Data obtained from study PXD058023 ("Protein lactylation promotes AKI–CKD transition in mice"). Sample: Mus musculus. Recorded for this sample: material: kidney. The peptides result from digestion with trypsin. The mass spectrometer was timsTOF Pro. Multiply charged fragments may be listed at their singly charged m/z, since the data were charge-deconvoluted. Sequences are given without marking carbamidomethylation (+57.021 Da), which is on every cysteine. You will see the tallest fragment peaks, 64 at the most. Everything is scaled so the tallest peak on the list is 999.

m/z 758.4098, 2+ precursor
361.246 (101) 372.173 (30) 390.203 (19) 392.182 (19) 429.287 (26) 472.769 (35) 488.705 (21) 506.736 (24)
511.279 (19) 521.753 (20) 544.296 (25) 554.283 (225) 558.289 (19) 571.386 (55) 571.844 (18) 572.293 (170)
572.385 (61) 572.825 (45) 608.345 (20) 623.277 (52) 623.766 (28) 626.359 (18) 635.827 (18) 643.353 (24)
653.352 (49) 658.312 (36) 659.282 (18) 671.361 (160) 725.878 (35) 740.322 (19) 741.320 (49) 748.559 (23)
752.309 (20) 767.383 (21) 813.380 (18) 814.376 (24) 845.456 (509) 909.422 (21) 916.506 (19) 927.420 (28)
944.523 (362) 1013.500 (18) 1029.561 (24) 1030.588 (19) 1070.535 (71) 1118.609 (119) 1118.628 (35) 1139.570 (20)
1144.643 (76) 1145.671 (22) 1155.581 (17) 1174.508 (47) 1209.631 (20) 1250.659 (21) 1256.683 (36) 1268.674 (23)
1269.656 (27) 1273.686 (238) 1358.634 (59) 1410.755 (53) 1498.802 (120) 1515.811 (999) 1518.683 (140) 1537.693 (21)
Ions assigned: 361.246 -> y3 +ITK | 571.386 -> y5 +PI | 845.456 -> y7 +CN | 944.523 -> y8 +V | 472.769 -> y8^2 | 1144.643 -> y9 +K(lac) | 572.825 -> y9^2 | 1273.686 -> y10 +E | 372.173 -> b3 +ELE | 572.293 -> b4 +K(lac) | 671.361 -> b5 +V | 521.753 -> b8^2 +CNP | 1155.581 -> b9 +I | 1268.674 -> b10 +I | 554.283 -> b4-18 | 653.352 -> b5-18 | 813.380 -> b6-18 | 814.376 -> b6-17 | 927.420 -> b7-18 | 1250.659 -> b10-18 | 544.296 -> a4 | 1515.811 -> precursor
ID: ELEK(lac)VCNPIITK (75%)